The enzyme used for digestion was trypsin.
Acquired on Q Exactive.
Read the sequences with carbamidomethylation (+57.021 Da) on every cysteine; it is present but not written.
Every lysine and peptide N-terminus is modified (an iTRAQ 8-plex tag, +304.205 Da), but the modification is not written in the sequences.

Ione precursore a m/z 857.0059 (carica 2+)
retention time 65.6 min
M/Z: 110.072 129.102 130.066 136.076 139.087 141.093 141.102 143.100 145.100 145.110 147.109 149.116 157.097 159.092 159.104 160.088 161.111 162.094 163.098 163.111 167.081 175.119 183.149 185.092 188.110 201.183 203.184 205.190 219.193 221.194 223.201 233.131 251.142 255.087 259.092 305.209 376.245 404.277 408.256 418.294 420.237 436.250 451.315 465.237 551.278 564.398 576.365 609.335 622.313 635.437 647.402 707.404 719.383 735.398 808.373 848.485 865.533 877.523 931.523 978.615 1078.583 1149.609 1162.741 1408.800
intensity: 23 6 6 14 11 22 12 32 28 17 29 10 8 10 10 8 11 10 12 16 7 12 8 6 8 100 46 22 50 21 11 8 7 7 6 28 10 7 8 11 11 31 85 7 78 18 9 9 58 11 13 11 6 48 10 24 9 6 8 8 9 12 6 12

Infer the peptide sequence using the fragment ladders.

Neutral mass 1711.997 Da (precursor m/z 857.0059, 2+).

y series, read from the C-terminus, starting from water plus a proton (19.018):
y1 451.315: +432.297 = K(+304.21)
y2 564.398: +113.083 = L/I
y3 635.437: +71.039 = A
y5 865.533: +230.096 = a gap, perhaps E + T, or M + V
y6 978.615: +113.082 = L/I
y8 1162.741: +184.126 = a gap, perhaps A + L/I
Subtracting the last y ion from MH+: 550.26 = a gap, perhaps D + M, after taking off the terminal +304.21

The b ions, taken from the N-terminus, build up from a proton (1.007):
b1 436.250: +435.243 = M with the terminal +304.21
b2 551.278: +115.028 = D
b3 622.313: +71.035 = A
b4 735.398: +113.085 = L/I
b5 848.485: +113.087 = L/I
b7 1078.583: +230.098 = a gap, perhaps E + T, or M + V
b8 1149.609: +71.026 = A
Spacing between the final b ion and MH+ minus water: 545.38 = a gap, perhaps K(+304.21) + L/I

Combined: MDALL(230.098 Da)ALK. These steps give only the mass of each gap. Each L may be isoleucine.

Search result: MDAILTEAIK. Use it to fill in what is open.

Gap 230.098 -> TE (230.090)
Total: 1712.000 Da calculated, 1711.997 Da from the precursor.

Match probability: 0.99
What each peak is: 305.209 = tag ion; 408.256 = a1; 436.250 = b1; 451.315 = y1; 551.278 = b2; 564.398 = y2; 622.313 = b3; 635.437 = y3; 707.404 = a4; 735.398 = b4; 848.485 = b5; 865.533 = y5; 931.523 = b6-H2O; 978.615 = y6; 1078.583 = b7; 1149.609 = b8; 1162.741 = y8